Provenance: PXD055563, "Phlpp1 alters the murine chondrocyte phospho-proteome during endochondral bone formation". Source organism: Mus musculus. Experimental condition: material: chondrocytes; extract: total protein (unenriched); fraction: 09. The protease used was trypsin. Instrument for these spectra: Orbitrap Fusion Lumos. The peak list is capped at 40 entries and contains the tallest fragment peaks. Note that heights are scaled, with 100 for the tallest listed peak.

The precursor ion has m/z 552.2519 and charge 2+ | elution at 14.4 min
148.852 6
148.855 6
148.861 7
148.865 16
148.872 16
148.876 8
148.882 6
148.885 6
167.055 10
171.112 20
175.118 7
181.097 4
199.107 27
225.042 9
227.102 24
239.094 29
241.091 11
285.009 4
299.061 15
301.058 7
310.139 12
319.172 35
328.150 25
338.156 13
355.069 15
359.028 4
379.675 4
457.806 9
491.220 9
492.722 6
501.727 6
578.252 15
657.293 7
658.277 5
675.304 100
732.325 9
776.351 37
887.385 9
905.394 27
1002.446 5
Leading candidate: TPETPSGDGSR
Match probability: 99%
Elemental formula: C43H70N14O20
Error: +0.2 ppm
Intensity explained: 67%
Backbone bonds with an ion: 8 of 10
Taxon: Mus musculus
Observed mass: 1102.489 Da
Peak identities:
y7 675.304
y8 776.351
y3 319.172
b2 199.107
y9 905.394
b3 328.150
PE internal 227.102
a2 171.112
y6 578.252
y7^2 338.156
b3-H2O 310.139
y5 491.220
y9-H2O 887.385
y1 175.118
y7-H2O 657.293
y10^2 501.727
y10-H2O^2 492.722
y7-NH3 658.277
y10 1002.446
b2-H2O 181.097
y8-H2O^2 379.675